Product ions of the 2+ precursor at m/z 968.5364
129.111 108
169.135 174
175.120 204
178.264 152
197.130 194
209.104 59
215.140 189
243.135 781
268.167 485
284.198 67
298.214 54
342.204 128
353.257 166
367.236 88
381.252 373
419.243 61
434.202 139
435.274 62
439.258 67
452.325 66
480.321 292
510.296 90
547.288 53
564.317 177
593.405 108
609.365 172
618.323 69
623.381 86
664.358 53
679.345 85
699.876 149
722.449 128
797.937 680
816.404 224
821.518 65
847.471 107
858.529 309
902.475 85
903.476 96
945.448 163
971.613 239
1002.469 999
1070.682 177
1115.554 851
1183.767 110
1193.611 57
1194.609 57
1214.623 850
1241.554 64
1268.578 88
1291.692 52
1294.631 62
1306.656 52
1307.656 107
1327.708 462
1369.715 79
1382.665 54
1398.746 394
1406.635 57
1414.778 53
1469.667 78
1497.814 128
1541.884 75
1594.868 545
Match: IEVPVAIVLGEHDEFIR (confidence 0.99)
Elemental formula: C89H142N22O26
Theoretical neutral mass: 1935.0466 Da
Precursor error: +6.0 ppm
Bonds covered: 14 of 16
Neutral mass: 1935.058 Da
Residues the ladder does not order: I1-E2, F15-I16
Fragment annotation:
m/z 175.12: y1 +R
m/z 435.27: y3 +FI
m/z 564.32: y4 +E
m/z 679.35: y5 +D
m/z 816.40: y6 +H
m/z 945.45: y7 +E
m/z 1002.47: y8 +G
m/z 1115.55: y9 +L
m/z 1214.62: y10 +V
m/z 1327.71: y11 +I
m/z 664.36: y11^2
m/z 1398.75: y12 +A
m/z 699.88: y12^2
m/z 1497.81: y13 +V
m/z 1594.87: y14 +P
m/z 797.94: y14^2
m/z 847.47: y15^2 +V
m/z 243.14: b2 +IE
m/z 342.20: b3 +V
m/z 439.26: b4 +P
m/z 609.37: b6 +VA
m/z 722.45: b7 +I
m/z 821.52: b8 +V
m/z 547.29: y4-NH3
m/z 903.48: y16-NH3^2
m/z 215.14: a2
m/z 169.14: internal-VP-CO
m/z 197.13: internal-VP
m/z 268.17: internal-PVA
m/z 284.20: internal-VAI
m/z 367.24: internal-VPVA
m/z 381.25: internal-PVAI
m/z 480.32: internal-PVAIV
m/z 593.41: internal-PVAIVL

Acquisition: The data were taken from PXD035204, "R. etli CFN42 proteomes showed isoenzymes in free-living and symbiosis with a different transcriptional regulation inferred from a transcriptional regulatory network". The biological material was derived from Rhizobium etli CFN 42. Recorded for this sample: strain: CFN42; material: bacteroids from root nodules; setting: symbiosis with Phaseolus vulgaris; time: 18 days post-inoculation. The digesting enzyme was trypsin. Acquisition: HCD on LTQ.